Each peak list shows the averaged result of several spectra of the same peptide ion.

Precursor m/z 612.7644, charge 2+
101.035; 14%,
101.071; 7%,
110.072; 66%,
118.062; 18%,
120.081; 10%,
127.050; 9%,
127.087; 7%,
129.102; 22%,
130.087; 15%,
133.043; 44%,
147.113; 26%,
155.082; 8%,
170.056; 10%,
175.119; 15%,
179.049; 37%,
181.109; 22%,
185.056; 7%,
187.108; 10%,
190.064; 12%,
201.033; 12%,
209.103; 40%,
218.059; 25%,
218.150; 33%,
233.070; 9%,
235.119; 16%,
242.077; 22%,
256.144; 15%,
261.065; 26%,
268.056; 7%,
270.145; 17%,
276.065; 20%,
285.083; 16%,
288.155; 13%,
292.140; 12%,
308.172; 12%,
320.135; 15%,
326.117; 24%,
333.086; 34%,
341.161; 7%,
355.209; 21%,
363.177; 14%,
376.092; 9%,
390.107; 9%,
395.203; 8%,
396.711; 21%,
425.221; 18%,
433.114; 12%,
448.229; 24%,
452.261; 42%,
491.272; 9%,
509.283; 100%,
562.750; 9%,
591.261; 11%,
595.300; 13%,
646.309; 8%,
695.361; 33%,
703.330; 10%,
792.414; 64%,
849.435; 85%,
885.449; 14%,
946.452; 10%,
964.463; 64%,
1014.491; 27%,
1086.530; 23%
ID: (carb)-GC(cam)DGPWGPHAK
Estimated confidence: confident, 99%
Runners-up: none found
Source protein: Succinate dehydrogenase flavoprotein subunit (sdhA, P0AC41) | Protein positions: 302-312 | Protein's organism: Escherichia coli
Fragment annotation: 101.035 [b1+], 110.072 [imm. H], 127.087 [internal-GP-CO], 129.102 [y1-H2O+], 130.087 [y1-NH3+], 133.043 [imm. C(cam)], 147.113 [y1+], 155.082 [internal-GP], 181.109 [internal-HA-CO], 209.103 [internal-HA], 218.150 [y2+], 233.070 [a2+], 235.119 [internal-PH], 261.065 [b2+], 276.065 [internal-C(cam)D], 292.140 [internal-GPH], 333.086 [internal-C(cam)DG], 341.161 [internal-GPW], 355.209 [y3+], 363.177 [internal-GPHA], 376.092 [b3+], 396.711 [y7++], 425.221 [y8++], 433.114 [b4+], 452.261 [y4+], 509.283 [y5+], 562.750 [y10++], 646.309 [internal-PWGPHA], 695.361 [y6+], 792.414 [y7+], 849.435 [y8+], 946.452 [y9-H2O+], 964.463 [y9+]

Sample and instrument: The origin of the sample is Escherichia coli. The peptide ions were fragmented by HCD.